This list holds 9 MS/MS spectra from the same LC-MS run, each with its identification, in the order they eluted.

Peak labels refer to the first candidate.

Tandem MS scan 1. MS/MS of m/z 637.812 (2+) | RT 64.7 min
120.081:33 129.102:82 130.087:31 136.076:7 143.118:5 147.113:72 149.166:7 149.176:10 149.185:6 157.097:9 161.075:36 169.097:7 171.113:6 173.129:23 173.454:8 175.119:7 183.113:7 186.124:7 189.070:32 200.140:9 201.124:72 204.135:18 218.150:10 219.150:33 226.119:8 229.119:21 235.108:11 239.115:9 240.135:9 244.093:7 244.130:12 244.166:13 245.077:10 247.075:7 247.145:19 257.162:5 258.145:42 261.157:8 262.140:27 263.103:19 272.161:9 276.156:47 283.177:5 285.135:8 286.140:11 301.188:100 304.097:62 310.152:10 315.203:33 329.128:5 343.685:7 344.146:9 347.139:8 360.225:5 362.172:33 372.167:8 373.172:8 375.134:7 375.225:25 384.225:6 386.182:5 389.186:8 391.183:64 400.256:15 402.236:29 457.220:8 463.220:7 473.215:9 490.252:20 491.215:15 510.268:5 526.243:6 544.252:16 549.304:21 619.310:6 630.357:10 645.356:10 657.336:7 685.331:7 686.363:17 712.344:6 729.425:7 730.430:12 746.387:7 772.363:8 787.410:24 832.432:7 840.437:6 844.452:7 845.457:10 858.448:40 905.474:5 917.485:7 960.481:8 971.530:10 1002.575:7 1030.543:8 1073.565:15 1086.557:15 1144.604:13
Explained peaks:
ion	m/z
y1	147.113
y2	218.150
y3	315.203
y4	402.236
y5	549.304
y6	686.363
y6^2+	343.685
y7	787.410
y8	858.448
y9	971.530
y10	1086.557
b2	189.070
b3	304.097
y1-18	129.102
y1-17	130.087
y2-18	200.140
y2-17	201.124
y4-18	384.225
y8-18	840.437
a2	161.075
internal-ATH	310.152
internal-HFS	372.167
internal-THF	386.182
internal-ATHF	457.220
internal-THFS	473.215
F immonium	120.081
Assignment: GMDIATHFSPAK
P(correct): 99%
Monoisotopic mass: 1273.6125 Da; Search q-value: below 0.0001; Source protein: Stage II sporulation protein E (rsbU, D5RCK9); Observed mass: 1273.609 Da

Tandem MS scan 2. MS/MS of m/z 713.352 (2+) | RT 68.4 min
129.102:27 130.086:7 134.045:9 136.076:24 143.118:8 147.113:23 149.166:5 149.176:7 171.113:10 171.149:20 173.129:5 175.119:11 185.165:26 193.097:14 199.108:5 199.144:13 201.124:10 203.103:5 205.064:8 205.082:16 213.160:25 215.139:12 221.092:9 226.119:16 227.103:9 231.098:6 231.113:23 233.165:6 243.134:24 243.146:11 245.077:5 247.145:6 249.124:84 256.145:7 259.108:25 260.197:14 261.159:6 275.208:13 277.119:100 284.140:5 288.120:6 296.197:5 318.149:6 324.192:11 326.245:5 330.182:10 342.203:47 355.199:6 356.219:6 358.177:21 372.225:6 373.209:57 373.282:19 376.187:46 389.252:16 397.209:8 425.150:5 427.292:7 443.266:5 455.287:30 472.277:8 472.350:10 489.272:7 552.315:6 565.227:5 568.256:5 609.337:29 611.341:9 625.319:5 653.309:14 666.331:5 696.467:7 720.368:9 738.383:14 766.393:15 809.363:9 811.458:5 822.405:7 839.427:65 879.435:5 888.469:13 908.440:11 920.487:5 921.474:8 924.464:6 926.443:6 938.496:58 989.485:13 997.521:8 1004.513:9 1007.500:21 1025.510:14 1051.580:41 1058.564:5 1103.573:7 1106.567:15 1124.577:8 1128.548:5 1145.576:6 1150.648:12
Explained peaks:
ion	m/z
y1	147.113
y3	373.209
y4	472.277
y8	888.469
b2	221.092
b4	425.150
y1-18	129.102
y1-17	130.086
y3-18	355.199
a2	193.097
Y immonium	136.076
Assignment: GYM[Oxidation]GITSVEVPEK
P(correct): 90%
Monoisotopic mass: 1424.6857 Da; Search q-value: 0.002; Source protein: Uncharacterized protein (HMPREF0397_1289, D5RDK4); Observed mass: 1424.689 Da
Another precursor seems to contribute: EFVIVTEGYNKK (2+, m/z 713.88): y2 275.208, b2 277.119, b3 376.187, y3 389.252, b4 489.272, y4 552.315, y5 609.337, y6 738.383, y7 839.427, y8 938.496, y9 1051.580, y10 1150.648

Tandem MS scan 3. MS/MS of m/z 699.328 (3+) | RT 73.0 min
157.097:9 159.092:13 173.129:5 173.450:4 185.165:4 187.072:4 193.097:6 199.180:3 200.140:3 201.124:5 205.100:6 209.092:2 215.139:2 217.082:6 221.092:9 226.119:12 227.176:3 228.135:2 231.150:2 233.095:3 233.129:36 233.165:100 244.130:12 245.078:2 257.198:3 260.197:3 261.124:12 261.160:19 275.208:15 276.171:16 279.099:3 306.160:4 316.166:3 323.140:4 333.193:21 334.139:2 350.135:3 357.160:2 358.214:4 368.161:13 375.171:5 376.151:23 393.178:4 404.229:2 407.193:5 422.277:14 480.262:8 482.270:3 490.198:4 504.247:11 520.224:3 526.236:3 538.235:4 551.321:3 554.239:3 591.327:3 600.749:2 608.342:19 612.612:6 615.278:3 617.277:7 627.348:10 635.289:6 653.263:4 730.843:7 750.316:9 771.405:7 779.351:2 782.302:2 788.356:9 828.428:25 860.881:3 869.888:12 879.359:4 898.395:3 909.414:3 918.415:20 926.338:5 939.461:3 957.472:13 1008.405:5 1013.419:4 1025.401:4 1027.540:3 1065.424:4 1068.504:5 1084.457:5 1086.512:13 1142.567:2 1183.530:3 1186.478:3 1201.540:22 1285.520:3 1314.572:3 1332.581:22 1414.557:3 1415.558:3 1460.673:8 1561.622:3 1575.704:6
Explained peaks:
ion	m/z
y2	275.208
y3	422.277
y4	551.321
y5	608.342
y6	771.405
y7	828.428
y8	957.472
y9	1086.512
y10	1201.540
y11	1332.581
y12	1460.673
y12^2+	730.843
y13	1575.704
y13^2+	788.356
y14^2+	869.888
y15^2+	918.415
y15^3+	612.612
b2	261.160
b3	358.214
y2-18	257.198
y8-18	939.461
y9-18	1068.504
y10-18	1183.530
y11-18	1314.572
y13-18^2+	779.351
y14-18^2+	860.881
y15-18^2+	909.414
a2	233.165
internal-EG	187.072
internal-GY-28	193.097
internal-DE-28	217.082
internal-GY	221.092
internal-PY-28	233.129
internal-DK	244.130
internal-DE	245.078
internal-PY	261.124
internal-FK	276.171
internal-YD	279.099
internal-GEF	334.139
internal-EGY	350.135
internal-DKM	375.171
internal-PYD	376.151
internal-YDK	407.193
internal-DKMD	490.198
internal-PYDK	504.247
internal-YDKM	538.235
internal-PYDKM	635.289
internal-PYDKMD	750.316
Assignment: FIPYDKMDEEGYGEFKK
P(correct): 99%
Monoisotopic mass: 2094.9608 Da; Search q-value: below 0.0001; Source protein: Multifunctional fusion protein (msrB, D5RDT2); Observed mass: 2094.962 Da

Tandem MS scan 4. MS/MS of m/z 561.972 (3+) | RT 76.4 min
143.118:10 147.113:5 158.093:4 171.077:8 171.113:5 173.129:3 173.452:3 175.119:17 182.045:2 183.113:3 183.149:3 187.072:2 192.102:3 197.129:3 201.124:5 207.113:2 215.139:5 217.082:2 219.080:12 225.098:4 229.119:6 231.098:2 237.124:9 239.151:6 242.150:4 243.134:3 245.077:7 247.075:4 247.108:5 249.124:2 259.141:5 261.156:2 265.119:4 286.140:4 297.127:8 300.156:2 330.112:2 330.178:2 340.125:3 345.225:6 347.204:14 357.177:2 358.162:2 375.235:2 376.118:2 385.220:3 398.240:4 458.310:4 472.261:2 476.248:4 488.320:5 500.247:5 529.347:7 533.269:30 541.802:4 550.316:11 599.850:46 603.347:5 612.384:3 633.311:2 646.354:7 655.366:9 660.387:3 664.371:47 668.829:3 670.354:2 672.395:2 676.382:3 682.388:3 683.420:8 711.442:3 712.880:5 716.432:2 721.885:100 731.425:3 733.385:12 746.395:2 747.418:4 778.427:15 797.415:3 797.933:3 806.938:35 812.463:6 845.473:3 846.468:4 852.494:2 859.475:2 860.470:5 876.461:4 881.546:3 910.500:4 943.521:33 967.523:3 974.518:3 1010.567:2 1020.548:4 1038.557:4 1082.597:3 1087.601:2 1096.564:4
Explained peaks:
ion	m/z
y1	175.119
y3	347.204
y4	476.248
y5	533.269
y6	646.354
y7	733.385
y8	846.468
y9	943.521
y9^2+	472.261
y10^2+	550.316
y11^2+	599.850
y12^2+	664.371
y13^2+	721.885
y14^2+	778.427
y15^2+	806.938
b3	242.150
b4	357.177
b10	1038.557
y1-17	158.093
y2-17	259.141
y3-17	330.178
y10-17	1082.597
y10-17^2+	541.802
y12-18^2+	655.366
y13-18^2+	712.880
y15-18^2+	797.933
b10-18	1020.548
b15-18^2+	746.395
a10	1010.567
internal-GL-28	143.118
internal-GL	171.113
internal-LS-28	173.129
internal-LS-18	183.113
internal-GE	187.072
internal-LS	201.124
internal-DE-28	217.082
internal-LD	229.119
internal-DE	245.077
internal-GLD	286.140
internal-IGE	300.156
internal-LDE	358.162
internal-EVR	385.220
internal-DEVR	500.247
Assignment: AGLDEVRPLSIGEATR
P(correct): 99%
Monoisotopic mass: 1682.8951 Da; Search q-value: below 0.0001; Source protein: tRNA uridine 5-carboxymethylaminomethyl modification enzyme MnmG 1 (mnmG1, Q8RHA1); Observed mass: 1682.894 Da

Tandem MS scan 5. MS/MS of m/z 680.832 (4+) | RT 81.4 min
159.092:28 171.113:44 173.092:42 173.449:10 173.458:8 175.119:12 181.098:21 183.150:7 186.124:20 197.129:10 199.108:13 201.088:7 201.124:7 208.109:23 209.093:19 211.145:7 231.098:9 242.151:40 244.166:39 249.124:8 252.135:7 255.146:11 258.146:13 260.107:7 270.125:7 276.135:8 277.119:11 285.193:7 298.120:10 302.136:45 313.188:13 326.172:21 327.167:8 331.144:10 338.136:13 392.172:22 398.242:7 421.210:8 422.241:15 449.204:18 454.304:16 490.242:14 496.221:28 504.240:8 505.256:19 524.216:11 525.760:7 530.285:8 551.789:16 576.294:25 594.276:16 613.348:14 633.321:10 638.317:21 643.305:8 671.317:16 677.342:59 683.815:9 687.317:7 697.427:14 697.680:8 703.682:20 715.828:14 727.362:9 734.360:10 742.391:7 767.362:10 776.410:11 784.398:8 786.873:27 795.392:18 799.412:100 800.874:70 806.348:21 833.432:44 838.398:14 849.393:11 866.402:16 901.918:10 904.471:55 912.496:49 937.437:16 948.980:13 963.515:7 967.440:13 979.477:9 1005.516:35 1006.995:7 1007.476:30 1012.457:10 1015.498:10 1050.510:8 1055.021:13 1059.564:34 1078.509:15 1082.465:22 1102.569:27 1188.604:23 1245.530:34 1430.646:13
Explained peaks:
ion	m/z
y1	175.119
y3	392.172
y4	505.256
y5	576.294
y6	677.342
y7	776.410
y8	833.432
y9	904.471
y10	1005.516
y11	1102.569
y11^2+	551.789
y18^2+	948.980
y20^2+	1055.021
y20^3+	703.682
y21^3+	727.362
b2-18	208.109
b2-17	209.093
b3-17	338.136
b4-17	524.216
b7-18	806.348
b12-18^2+	683.815
b14-18^2+	800.874
a3	327.167
internal-AIG	242.151
internal-GVT	258.146
internal-IGC[Carbamidomethyl]	331.144
internal-FGER	490.242
W immonium	159.092
Assignment: QPEWAPDFGERAPHPTAGVTAIGC[Carbamidomethyl]R
P(correct): 99%
Monoisotopic mass: 2719.2925 Da; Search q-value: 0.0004; Source protein: glutamate formimidoyltransferase (ftcD, D5RBK0); Observed mass: 2719.299 Da

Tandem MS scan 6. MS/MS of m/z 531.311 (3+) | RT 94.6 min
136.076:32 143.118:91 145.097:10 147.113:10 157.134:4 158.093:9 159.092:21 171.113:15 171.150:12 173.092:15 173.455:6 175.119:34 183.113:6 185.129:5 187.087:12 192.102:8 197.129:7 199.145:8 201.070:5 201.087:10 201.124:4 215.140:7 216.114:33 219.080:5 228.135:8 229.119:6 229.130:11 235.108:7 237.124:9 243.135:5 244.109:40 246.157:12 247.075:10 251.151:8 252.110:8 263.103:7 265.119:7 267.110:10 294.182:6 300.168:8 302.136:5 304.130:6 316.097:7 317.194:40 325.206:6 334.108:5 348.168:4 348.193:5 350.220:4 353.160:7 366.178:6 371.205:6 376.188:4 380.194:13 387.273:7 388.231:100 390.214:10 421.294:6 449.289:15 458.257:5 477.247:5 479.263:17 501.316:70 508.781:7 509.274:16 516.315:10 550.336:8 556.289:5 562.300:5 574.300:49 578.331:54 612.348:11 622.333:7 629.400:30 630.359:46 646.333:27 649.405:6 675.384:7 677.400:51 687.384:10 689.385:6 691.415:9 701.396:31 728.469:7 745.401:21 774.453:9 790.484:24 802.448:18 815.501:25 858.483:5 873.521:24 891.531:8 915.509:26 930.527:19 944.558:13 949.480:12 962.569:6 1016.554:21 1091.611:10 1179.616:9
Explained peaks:
ion	m/z
y1	175.119
y2	246.157
y3	317.194
y4	388.231
y5	501.316
y6	630.359
y7	701.396
y8	802.448
b2	199.145
b4	449.289
b5	578.331
b6	677.400
b7	790.484
b8	891.531
b9	962.569
b10	1091.611
y1-17	158.093
y2-17	229.130
y3-17	300.168
y4-17	371.205
y6-18	612.348
b8-18	873.521
b9-18	944.558
a2	171.150
a4	421.294
a5	550.336
a6	649.405
internal-TA-28	145.097
internal-LA-28	157.134
internal-TA	173.092
internal-LA	185.129
internal-LT-18	197.129
internal-AE	201.087
internal-EV-28	201.124
internal-LT	215.140
internal-EV	229.119
internal-EL	243.135
internal-LH	251.151
internal-HE	267.110
internal-TAE	302.136
internal-HEV-18	348.168
internal-VLH	350.220
internal-HEV	366.178
internal-LHE	380.194
internal-VLHE	479.263
Assignment: VVLHEVLTAELAAAR
P(correct): 99%
Monoisotopic mass: 1590.9093 Da; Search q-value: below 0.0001; Source protein: Large ribosomal subunit protein uL4 (rplD, Q8RIF6); Observed mass: 1590.911 Da
Another precursor seems to contribute: GIGWYTGIVHNTFK (3+, m/z 531.61): y1 147.113, b2 171.113, b3 228.135, y2 294.182, y4 509.274, y5 646.333, y6 745.401, y7 858.483, y8 915.509, y9 1016.554, y10 1179.616

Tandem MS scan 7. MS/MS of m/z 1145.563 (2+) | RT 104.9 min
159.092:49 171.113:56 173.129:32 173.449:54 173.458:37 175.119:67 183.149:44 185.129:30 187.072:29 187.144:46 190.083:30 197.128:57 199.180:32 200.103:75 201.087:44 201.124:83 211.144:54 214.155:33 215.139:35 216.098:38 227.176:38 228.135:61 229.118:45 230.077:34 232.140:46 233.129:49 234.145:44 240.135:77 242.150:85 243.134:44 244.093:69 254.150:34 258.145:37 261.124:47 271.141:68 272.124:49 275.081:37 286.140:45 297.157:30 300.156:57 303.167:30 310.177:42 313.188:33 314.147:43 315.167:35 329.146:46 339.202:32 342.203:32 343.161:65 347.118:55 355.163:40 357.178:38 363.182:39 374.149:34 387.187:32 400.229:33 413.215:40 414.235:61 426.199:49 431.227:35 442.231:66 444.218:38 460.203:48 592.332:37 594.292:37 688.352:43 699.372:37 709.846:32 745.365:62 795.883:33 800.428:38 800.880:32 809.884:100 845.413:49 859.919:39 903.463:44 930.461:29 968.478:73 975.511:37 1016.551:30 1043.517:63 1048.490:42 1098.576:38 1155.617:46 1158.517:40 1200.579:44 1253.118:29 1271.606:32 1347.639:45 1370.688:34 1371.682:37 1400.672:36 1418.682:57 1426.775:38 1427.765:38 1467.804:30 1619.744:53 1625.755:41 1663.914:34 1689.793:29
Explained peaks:
ion	m/z
y2	190.083
y3	303.167
y4	431.227
b3	272.124
b4	329.146
b5	442.231
b7	699.372
b11	1200.579
b12	1347.639
b13	1418.682
b13^2+	709.846
b14^2+	745.365
b15^2+	809.884
b18^2+	930.461
y3-17	286.140
y4-18	413.215
b13-18	1400.672
b15-18^2+	800.880
a5	414.235
Assignment: VGDGIEKKEEDFAAEVAAQING
P(correct): 98%
Monoisotopic mass: 2289.1125 Da; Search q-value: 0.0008; Source protein: Elongation factor Ts (tsf, D5RFA6); Observed mass: 2289.111 Da

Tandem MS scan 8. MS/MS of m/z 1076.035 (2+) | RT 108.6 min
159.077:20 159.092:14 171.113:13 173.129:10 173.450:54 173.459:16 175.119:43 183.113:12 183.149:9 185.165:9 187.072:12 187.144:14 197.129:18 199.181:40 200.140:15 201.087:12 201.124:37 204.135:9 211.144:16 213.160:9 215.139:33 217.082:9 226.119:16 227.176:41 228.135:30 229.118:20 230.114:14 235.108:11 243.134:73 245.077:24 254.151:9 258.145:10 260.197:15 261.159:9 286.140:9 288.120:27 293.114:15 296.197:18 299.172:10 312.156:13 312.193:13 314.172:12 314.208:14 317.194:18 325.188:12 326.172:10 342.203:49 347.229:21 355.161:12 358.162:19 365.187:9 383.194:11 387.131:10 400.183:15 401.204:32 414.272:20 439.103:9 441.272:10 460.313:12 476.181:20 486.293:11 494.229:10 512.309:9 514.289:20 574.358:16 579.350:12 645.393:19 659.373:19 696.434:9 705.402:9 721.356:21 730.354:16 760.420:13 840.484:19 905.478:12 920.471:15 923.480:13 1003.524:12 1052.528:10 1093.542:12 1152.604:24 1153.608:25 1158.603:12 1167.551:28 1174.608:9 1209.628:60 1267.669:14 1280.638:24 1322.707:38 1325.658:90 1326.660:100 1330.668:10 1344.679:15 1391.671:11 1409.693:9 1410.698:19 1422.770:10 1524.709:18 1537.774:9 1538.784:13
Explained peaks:
ion	m/z
y2	260.197
y3	347.229
y4	460.313
y5	574.358
y6	645.393
y7	760.420
y8	923.480
y9	1052.528
y10	1167.551
y11	1280.638
y12	1409.693
y13	1524.709
b2	227.176
b3	314.208
b5	514.289
b12	1391.671
y8-18	905.478
b3-18	296.197
a2	199.181
a5	486.293
Assignment: ILSAEIDEIDEYDANLSLK
P(correct): 99%
Monoisotopic mass: 2150.0631 Da; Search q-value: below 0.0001; Source protein: Type III pantothenate kinase (coaX, Q8RFE4); Observed mass: 2150.055 Da

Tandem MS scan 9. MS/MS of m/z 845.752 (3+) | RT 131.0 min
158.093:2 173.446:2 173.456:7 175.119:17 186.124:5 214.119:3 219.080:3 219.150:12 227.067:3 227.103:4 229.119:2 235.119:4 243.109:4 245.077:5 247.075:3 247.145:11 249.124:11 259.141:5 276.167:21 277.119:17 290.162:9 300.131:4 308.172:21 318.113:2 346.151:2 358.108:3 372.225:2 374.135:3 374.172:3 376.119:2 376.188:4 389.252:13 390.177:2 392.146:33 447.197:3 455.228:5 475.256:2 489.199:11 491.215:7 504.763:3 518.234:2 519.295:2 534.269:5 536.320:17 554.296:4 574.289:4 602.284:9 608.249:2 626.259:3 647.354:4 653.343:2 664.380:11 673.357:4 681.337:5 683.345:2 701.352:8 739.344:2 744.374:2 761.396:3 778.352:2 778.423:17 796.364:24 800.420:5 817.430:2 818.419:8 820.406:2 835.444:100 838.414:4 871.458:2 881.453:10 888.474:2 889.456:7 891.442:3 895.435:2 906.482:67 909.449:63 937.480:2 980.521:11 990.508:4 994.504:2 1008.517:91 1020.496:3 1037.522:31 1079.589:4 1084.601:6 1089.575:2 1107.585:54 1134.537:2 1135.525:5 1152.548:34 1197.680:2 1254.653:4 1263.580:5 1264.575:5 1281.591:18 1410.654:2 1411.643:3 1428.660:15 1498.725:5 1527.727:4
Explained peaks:
ion	m/z
y1	175.119
y2	276.167
y3	389.252
y4	536.320
y5	664.380
y6	778.423
y7	835.444
y8	906.482
y9	1037.522
y10	1152.548
y11	1281.591
y12	1428.660
y13	1527.727
b3	308.172
b5	534.269
b6	681.337
b7	796.364
b8	909.449
b8^2+	455.228
b9	1008.517
b9^2+	504.763
b10	1107.585
b10^2+	554.296
b11	1254.653
b13	1498.725
y1-17	158.093
y2-17	259.141
y3-17	372.225
y3-18^2+	186.124
y4-17	519.295
y5-17	647.354
y6-17	761.396
y7-18	817.430
y7-17	818.419
y8-18	888.474
y8-17	889.456
y9-17	1020.496
y10-18	1134.537
y10-17	1135.525
y11-18	1263.580
y11-17	1264.575
y12-18	1410.654
y12-17	1411.643
b3-18	290.162
b7-18	778.352
b8-18	891.442
b9-18	990.508
b10-18	1089.575
b12-18^2+	683.345
a6	653.343
a8	881.453
a9	980.521
a10	1079.589
internal-DM-28	219.080
internal-VF-28	219.150
internal-ED-18	227.067
internal-PE	227.103
internal-DL	229.119
internal-HP	235.119
internal-NQ	243.109
internal-ED	245.077
internal-DM	247.075
internal-VF	247.145
internal-EF-28	249.124
internal-EF	277.119
internal-GNQ	300.131
internal-DMA	318.113
internal-EDM-18	358.108
internal-EFD-18	374.135
internal-PEF	374.172
internal-EDM	376.119
internal-FDL	376.188
internal-NQF	390.177
internal-EFD	392.146
internal-GNQF	447.197
internal-FDLV	475.256
internal-PEFD	489.199
internal-VFED	491.215
internal-PEFDL	602.284
internal-PEFDLV	701.352
Assignment: GIHPEFDLVVFEDMAGNQFLTR
P(correct): 99%
Monoisotopic mass: 2534.2264 Da; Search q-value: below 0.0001; Source protein: Large ribosomal subunit protein bL31 (rpmE, Q8RG36); Observed mass: 2534.234 Da

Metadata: The analysed material came from Fusobacterium nucleatum subsp. nucleatum ATCC 23726. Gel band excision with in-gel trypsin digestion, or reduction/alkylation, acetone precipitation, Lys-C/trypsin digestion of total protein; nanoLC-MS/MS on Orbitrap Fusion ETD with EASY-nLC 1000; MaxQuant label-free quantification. Sample details: strain: ATCC 23726; material: cells; genome: NZ_CP028109.1. Digest: trypsin. For these measurements the instrument was Orbitrap Fusion and fragmentation was done by HCD.